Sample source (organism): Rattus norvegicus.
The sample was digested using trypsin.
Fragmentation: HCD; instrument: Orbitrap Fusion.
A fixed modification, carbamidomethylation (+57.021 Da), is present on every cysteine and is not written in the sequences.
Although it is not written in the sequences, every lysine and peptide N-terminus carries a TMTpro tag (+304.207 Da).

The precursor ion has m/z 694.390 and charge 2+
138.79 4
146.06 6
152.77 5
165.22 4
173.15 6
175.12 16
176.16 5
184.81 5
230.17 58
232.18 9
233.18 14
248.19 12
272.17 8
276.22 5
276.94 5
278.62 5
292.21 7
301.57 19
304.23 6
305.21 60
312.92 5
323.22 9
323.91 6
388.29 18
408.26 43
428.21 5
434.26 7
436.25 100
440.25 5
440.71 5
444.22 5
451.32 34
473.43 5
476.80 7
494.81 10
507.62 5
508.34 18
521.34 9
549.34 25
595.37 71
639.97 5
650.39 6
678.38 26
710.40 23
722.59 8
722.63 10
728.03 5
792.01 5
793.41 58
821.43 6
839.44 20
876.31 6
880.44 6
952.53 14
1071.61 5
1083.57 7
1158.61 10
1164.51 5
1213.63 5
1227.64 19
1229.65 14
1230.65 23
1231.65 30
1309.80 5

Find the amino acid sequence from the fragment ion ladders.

The precursor is at m/z 694.390, its charge is 2+, and its neutral mass is 1386.765 Da.

y ions read from the C-terminal end; the starting point is water plus a proton (19.018):
y1 451.32: +432.30 = K(+304.21)
y2 508.34: +57.02 = G
y3 595.37: +87.03 = S
y4 710.40: +115.03 = D
y5 839.44: +129.04 = E
y6 952.53: +113.09 = L/I
From the last y ion to the whole peptide (MH+): 435.24 = M with the terminal +304.21

b ions, from the N-terminus, starting at a proton (1.007):
b1 436.25: +435.24 = M with the terminal +304.21
b2 549.34: +113.09 = L/I
b3 678.38: +129.04 = E
b4 793.41: +115.03 = D
b5 880.44: +87.03 = S
From the final b ion to the full peptide (MH+, water subtracted): 489.32 = a gap (could be G + K(+304.21), in either order)

Calculated mass 1386.767 Da; matched peptide MIEDSGK. Note that the steps do not separate L from I.

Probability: 99%
Fragment annotation:
cleaved tag: 305.21
a1: 408.26
b1: 436.25
y1: 451.32
y2: 508.34
a2: 521.34
b2: 549.34
y3: 595.37
a3: 650.39
b3: 678.38
y4: 710.40
b4: 793.41
y5-H2O: 821.43
y5: 839.44
b5: 880.44
y6: 952.53